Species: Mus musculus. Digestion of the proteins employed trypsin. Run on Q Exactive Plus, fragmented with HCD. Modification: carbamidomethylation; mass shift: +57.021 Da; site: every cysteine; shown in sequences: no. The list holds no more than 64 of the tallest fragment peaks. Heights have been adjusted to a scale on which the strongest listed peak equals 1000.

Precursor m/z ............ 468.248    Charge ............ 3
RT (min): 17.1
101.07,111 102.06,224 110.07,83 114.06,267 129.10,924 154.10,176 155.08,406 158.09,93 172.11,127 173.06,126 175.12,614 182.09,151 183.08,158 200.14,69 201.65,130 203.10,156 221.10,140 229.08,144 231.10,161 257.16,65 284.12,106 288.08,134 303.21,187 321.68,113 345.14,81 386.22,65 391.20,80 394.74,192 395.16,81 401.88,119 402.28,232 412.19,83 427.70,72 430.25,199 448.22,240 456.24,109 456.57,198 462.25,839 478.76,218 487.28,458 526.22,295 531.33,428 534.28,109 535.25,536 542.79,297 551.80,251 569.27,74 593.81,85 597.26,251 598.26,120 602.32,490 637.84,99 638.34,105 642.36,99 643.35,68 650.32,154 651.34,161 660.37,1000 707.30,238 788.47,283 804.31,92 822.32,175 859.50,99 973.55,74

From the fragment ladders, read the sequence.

The precursor at m/z 468.248 with charge 3+ has a neutral mass of 1401.722 Da.

Start at 19.018 (water plus a proton) and follow the y series from the C-terminus:
y1 175.12: +156.10 = R
y2 303.21: +128.09 = K
y3 402.28: +99.07 = V
y4 531.33: +129.05 = E
y5 660.37: +129.04 = E
y6 788.47: +128.10 = K
y7 859.50: +71.03 = A
y8 973.55: +114.05 = N
Remaining mass between the last y ion and MH+: 429.18 = residues not identified by this step

These steps get as far as [429.18]NAKEEVKR, leaving the gaps open.

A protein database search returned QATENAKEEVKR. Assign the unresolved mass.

429.18: QATE, 429.186 by calculation
The peptide's calculated mass is 1401.721 Da.

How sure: 0.99
Ions assigned: 101.07 a1, 102.06 immonium E, 158.09 y1-NH3, 172.11 a2, 175.12 y1, 182.09 b2-H2O, 183.08 b2-NH3, 200.14 internal AK, 201.65 y3^2, 203.10 internal TE-CO, 231.10 internal TE, 257.16 y4-H2O^2, 284.12 b3-NH3, 303.21 y2, 321.68 y5-H2O^2, 345.14 internal TEN, 386.22 y6-NH3^2, 394.74 y6^2, 401.88 y10^3, 402.28 y3, 412.19 b4-H2O, 427.70 b8-H2O^2, 430.25 y7^2, 462.25 precursor-H2O^3, 478.76 y8-NH3^2, 487.28 y8^2, 526.22 b5-H2O, 531.33 y4, 542.79 y9-H2O^2, 551.80 y9^2, 593.81 y10-NH3^2, 597.26 b6-H2O, 602.32 y10^2, 637.84 y11^2, 638.34 y11^2 iso1, 642.36 y5-H2O, 660.37 y5, 788.47 y6, 859.50 y7, 973.55 y8